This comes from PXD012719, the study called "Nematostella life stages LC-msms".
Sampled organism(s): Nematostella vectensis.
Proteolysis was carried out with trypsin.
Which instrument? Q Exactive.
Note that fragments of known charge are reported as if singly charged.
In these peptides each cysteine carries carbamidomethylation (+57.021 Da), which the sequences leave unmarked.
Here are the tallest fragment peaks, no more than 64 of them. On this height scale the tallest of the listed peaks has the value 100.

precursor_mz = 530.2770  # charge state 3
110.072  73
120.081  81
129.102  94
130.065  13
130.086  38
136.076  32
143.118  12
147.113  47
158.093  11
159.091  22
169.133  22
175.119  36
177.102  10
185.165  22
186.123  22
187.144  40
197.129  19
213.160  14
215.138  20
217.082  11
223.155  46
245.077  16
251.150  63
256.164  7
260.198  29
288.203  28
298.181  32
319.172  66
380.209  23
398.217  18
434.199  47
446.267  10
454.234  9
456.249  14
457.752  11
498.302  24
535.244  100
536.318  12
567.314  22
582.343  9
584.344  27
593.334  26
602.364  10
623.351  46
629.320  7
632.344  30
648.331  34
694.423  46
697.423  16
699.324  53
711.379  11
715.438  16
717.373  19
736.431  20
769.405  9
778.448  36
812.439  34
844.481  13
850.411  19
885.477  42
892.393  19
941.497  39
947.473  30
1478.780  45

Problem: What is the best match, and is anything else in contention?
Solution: KLDNLLDELTDSGR (almost certain)

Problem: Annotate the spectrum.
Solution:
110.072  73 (?)
120.081  81 (?)
129.102  94 (?)
130.065  13 (?)
130.086  38 (?)
136.076  32 (?)
143.118  12 (?)
147.113  47 (?)
158.093  11 (y1-NH3)
159.091  22 (?)
169.133  22 (?)
175.119  36 (y1)
177.102  10 (?)
185.165  22 (?)
186.123  22 (?)
187.144  40 (?)
197.129  19 (?)
213.160  14 (?)
215.138  20 (?)
217.082  11 (?)
223.155  46 (?)
245.077  16 (?)
251.150  63 (?)
256.164  7 (?)
260.198  29 (?)
288.203  28 (?)
298.181  32 (?)
319.172  66 (y3)
380.209  23 (?)
398.217  18 (b7-NH3++)
434.199  47 (y4)
446.267  10 (?)
454.234  9 (b4-NH3)
456.249  14 (?)
457.752  11 (?)
498.302  24 (?)
535.244  100 (y5)
536.318  12 (?)
567.314  22 (b5-NH3)
582.343  9 (?)
584.344  27 (b5)
593.334  26 (?)
602.364  10 (?)
623.351  46 (?)
629.320  7 (?)
632.344  30 (?)
648.331  34 (y6)
694.423  46 (?)
697.423  16 (b6)
699.324  53 (?)
711.379  11 (?)
715.438  16 (?)
717.373  19 (?)
736.431  20 (?)
769.405  9 (?)
778.448  36 (?)
812.439  34 (b7)
844.481  13 (?)
850.411  19 (?)
885.477  42 (?)
892.393  19 (y8)
941.497  39 (b8)
947.473  30 (?)
1478.780  45 (?)

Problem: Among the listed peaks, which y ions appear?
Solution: y1, y3, y4, y5, y6 and y8.

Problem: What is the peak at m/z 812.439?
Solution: You are looking at b7 at m/z 812.439, which corresponds to the first 7 residues (KLDNLLD), charge 1+.

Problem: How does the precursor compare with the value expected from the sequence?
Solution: The calculated m/z is 530.2774, so the error is -0.8 ppm.